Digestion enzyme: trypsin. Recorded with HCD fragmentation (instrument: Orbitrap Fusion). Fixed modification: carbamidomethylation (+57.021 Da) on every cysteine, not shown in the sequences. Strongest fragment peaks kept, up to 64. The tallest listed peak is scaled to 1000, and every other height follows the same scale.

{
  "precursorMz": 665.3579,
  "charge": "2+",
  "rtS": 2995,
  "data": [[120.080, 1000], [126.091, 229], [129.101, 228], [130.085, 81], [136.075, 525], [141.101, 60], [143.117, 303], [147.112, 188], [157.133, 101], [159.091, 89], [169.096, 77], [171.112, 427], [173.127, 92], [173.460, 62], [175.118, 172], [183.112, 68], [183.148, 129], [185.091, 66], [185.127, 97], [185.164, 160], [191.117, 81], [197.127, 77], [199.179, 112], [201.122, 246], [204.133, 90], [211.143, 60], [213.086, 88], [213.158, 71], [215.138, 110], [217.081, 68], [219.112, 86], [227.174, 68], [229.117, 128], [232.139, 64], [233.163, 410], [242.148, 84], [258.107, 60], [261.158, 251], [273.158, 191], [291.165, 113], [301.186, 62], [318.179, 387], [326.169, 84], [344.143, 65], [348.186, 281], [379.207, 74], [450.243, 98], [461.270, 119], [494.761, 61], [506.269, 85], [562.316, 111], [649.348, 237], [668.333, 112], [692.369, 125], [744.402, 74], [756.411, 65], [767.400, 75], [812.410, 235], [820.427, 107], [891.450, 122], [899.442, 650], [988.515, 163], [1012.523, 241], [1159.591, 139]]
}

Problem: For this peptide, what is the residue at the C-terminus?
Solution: K, that is, lysine.

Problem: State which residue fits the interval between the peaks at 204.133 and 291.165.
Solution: Gap: 87.032 | Match: serine (S) | Residue mass: 87.032

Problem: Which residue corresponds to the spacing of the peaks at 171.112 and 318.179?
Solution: Between the peaks lies a gap of 147.067, matching phenylalanine (F), for which the residue mass is 147.068.

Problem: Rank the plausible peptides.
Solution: VAFLSYSTLGSGK
Conf.: secure

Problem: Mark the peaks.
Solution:
- immonium F, 120.080
- y1-H2O, 129.101
- y1-NH3, 130.085
- immonium Y, 136.075
- a2, 143.117
- y1, 147.112
- b2, 171.112
- internal LS-CO, 173.127
- internal LS-H2O, 183.112
- internal AF-CO, 191.117
- internal TL-H2O, 197.127
- internal LS, 201.122
- y2, 204.133
- internal TL, 215.138
- internal AF, 219.112
- internal FL-CO, 233.163
- internal FL, 261.158
- y3, 291.165
- b3, 318.179
- y4, 348.186
- y5, 461.270
- y6, 562.316
- y7, 649.348
- y8, 812.410
- y9, 899.442
- y10, 1012.523
- y11, 1159.591